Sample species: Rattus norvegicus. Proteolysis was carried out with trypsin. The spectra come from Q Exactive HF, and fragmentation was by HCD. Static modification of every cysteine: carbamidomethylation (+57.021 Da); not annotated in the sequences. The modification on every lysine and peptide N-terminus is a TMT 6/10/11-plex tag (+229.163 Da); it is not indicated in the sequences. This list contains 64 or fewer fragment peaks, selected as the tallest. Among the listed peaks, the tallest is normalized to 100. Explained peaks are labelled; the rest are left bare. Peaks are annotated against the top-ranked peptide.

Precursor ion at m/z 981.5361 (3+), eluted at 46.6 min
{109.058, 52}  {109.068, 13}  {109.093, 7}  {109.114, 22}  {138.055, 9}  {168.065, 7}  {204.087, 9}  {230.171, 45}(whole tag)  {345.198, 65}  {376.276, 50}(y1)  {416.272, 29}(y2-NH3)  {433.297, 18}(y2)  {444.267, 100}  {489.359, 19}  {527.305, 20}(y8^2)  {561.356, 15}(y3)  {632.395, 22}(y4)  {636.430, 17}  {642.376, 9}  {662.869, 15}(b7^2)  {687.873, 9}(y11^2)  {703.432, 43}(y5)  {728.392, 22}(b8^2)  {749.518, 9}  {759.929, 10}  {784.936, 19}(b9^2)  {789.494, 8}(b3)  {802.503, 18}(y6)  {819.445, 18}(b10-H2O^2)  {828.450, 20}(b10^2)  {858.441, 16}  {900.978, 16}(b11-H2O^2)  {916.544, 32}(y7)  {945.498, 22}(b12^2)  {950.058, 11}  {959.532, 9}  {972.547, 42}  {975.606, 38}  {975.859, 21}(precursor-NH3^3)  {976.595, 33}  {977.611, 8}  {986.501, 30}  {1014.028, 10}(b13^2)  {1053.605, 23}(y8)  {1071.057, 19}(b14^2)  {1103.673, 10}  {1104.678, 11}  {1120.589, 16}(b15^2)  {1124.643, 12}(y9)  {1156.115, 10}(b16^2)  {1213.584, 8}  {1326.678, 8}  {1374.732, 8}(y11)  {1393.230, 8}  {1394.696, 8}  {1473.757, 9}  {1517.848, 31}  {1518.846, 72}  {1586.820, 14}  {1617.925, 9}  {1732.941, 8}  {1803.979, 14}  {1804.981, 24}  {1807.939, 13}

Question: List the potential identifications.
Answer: KSDIYVCMISYAHNVAAQGK (very strong)
Probably co-isolated: DVPTSEQPELFLK, charge 2, m/z 981.06; its peaks: 444.27 b2, 489.36 y2, 636.43 y3, 749.52 y4, 858.44 b6, 975.61 y6, 986.50 b7, 1103.67 y7, 1517.85 y11